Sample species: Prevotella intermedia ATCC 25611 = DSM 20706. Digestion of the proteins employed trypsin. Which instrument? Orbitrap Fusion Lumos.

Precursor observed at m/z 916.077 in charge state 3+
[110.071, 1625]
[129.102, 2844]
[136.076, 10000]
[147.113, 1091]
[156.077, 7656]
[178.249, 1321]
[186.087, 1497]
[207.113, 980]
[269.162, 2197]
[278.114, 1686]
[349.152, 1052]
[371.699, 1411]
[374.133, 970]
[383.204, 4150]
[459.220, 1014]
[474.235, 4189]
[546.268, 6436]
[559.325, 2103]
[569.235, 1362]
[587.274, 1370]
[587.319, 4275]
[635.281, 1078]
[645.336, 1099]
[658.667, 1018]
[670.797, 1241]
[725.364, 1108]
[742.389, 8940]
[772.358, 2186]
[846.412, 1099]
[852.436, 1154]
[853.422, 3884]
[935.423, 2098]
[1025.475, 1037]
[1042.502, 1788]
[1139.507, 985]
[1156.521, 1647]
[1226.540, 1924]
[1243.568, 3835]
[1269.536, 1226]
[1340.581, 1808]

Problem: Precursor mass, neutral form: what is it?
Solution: The expression (m/z − 1.00728) × 3 evaluates to 2745.209 Da.

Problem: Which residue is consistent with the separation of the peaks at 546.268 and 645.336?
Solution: A difference of 99.068 is observed; it matches valine (V), residue mass 99.068.

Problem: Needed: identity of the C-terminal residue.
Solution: The residue is histidine (H).

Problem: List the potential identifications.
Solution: TKNDGAGQYGYNAYSNGDQPVYNIH, 98%

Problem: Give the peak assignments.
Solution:
156.077	y1
269.162	y2
383.204	y3
546.268	y4
645.336	y5
742.389	y6
371.699	y6++
1042.502	y9
1243.568	y11
459.220	b4
587.274	b6
772.358	b8
935.423	b9
635.281	b12++
1340.581	b13
670.797	b13++
725.364	y6-NH3
853.422	y7-NH3
1025.475	y9-NH3
1139.507	y10-NH3
1226.540	y11-NH3
186.087	internal GQ
278.114	internal YN
349.152	internal GQY
374.133	internal SNGD
474.235	internal PVYN
587.319	internal PVYNI
110.071	Imm-H
136.076	Imm-Y

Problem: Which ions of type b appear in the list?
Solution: b4, b6, b8, b9, b12 and b13.

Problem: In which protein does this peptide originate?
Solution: Major outer membrane protein OmpA (PI172_1321, A0AAD1F7C5), residues 205 to 229; number of other genes with the same peptide: 11.

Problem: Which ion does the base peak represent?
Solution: m/z 136.076 = Imm-Y; the immonium ion of tyrosine.

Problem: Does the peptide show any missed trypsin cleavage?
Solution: Count: 1. Location: after K2.